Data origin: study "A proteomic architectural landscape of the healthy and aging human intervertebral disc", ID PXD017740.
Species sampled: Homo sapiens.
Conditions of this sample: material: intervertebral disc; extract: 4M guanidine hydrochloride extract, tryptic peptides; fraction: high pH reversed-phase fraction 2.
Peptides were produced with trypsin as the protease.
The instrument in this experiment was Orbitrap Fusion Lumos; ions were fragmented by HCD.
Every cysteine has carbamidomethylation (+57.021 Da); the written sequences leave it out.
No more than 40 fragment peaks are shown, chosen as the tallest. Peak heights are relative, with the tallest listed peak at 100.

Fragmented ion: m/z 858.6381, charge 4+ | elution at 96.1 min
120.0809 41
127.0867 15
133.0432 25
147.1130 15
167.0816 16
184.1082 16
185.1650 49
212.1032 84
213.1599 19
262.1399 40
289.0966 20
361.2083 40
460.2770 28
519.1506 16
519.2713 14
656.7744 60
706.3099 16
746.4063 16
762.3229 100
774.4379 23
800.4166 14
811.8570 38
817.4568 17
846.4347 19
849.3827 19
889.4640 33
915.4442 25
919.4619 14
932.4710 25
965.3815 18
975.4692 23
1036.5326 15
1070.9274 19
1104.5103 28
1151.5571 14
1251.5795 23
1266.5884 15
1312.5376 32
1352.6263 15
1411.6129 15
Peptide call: no peptide assigned